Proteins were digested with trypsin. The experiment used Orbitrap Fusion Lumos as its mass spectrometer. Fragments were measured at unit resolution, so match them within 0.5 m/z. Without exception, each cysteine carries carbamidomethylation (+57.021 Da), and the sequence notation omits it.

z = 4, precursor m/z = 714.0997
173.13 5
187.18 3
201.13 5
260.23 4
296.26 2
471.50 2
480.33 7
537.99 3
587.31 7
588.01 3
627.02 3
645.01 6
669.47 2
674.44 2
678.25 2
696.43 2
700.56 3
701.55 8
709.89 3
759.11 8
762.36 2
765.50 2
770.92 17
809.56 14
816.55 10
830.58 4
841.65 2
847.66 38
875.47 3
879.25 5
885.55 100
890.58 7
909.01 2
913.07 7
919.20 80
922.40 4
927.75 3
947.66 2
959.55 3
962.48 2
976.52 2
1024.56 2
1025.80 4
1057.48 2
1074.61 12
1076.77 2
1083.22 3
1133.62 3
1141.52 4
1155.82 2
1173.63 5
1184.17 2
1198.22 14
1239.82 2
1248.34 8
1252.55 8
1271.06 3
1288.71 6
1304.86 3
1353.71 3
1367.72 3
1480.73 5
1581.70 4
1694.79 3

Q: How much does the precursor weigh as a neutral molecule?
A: Take the m/z, subtract 1.00728, multiply what remains by 4, and you get 2852.370 Da.

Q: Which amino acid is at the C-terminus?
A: Lysine (K)

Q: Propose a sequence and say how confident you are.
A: {"VTLDDFRDLFDDLDVDEGVREELK": 0.99}

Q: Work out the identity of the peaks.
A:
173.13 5 a2
187.18 3 ?
201.13 5 b2
260.23 4 y2
296.26 2 ?
471.50 2 ?
480.33 7 y8^2+
537.99 3 y9^2+
587.31 7 ?
588.01 3 ?
627.02 3 ?
645.01 6 y11^2+
669.47 2 ?
674.44 2 y5
678.25 2 ?
696.43 2 ?
700.56 3 ?
701.55 8 y12^2+
709.89 3 ?
759.11 8 y13^2+
762.36 2 ?
765.50 2 ?
770.92 17 y19^3+
809.56 14 ?
816.55 10 y14^2+
830.58 4 y7
841.65 2 ?
847.66 38 y21^3+ or b7
875.47 3 ?
879.25 5 ?
885.55 100 y22^3+
890.58 7 ?
909.01 2 ?
913.07 7 ?
919.20 80 y23^3+
922.40 4 ?
927.75 3 ?
947.66 2 ?
959.55 3 y8
962.48 2 b8
976.52 2 ?
1024.56 2 ?
1025.80 4 ?
1057.48 2 ?
1074.61 12 y9
1076.77 2 ?
1083.22 3 ?
1133.62 3 ?
1141.52 4 ?
1155.82 2 ?
1173.63 5 y10
1184.17 2 ?
1198.22 14 ?
1239.82 2 ?
1248.34 8 ?
1252.55 8 ?
1271.06 3 ?
1288.71 6 y11
1304.86 3 ?
1353.71 3 ?
1367.72 3 ?
1480.73 5 ?
1581.70 4 ?
1694.79 3 ?

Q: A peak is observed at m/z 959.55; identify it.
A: The identity of the m/z 959.55 peak is y8: the last 8 residues (EGVREELK), charge 1+.